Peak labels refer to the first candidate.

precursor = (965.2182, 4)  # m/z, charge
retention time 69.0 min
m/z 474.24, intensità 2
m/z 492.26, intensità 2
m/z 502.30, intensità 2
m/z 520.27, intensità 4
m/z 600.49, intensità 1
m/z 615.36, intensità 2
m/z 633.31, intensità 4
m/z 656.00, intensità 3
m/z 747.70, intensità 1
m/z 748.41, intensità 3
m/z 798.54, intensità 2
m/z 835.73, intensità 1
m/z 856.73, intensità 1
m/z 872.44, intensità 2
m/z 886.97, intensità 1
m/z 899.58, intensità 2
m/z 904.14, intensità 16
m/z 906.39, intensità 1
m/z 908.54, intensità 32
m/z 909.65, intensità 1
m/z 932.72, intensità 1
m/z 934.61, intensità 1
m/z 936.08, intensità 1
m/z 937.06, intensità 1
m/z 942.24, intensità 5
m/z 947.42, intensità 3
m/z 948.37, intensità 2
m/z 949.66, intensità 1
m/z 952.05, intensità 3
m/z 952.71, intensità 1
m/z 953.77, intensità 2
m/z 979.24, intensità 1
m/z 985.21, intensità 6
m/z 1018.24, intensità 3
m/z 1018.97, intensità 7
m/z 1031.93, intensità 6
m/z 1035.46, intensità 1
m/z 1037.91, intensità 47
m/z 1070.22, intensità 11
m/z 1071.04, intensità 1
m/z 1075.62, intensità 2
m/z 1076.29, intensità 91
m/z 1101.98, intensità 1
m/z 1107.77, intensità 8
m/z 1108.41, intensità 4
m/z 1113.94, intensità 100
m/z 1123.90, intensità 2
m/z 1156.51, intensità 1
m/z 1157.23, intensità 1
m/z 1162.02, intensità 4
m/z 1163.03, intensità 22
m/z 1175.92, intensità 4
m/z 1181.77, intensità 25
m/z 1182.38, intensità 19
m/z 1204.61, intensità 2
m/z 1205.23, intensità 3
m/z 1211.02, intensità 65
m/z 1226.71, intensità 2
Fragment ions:
1113.94,y31^3
1076.29,y30^3
1211.02,y34^3
1037.91,y29^3
1181.77,y33^3
1163.03,y32^3
1182.38,y11
904.14,y25^3
1070.22,y30-H2O^3 or y30-NH3^3
1107.77,y31-H2O^3
520.27,b5
1162.02,y21^2
633.31,b6
748.41,b7
656.00,y12^2
502.30,b5-H2O
615.36,b6-H2O
Best match: DLSGFIDGTENAADEESRQNIAVDKETGGSYVITQK [99%]
Mods: none
Chemical formula: C162H257N45O64
Theoretical neutral mass: 3856.8239 Da
Precursor error: +5.1 ppm
Residues whose order the peaks leave open: D1-L2, G8-N11, A12-E15, E16-D24, E26-K36

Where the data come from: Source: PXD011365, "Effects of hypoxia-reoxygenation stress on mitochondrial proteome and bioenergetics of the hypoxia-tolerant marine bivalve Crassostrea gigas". The sample under study is from Magallana gigas. Protease used: trypsin. The experiment used CID for fragmentation. Fragment masses are of low resolution, good to about 0.5 m/z.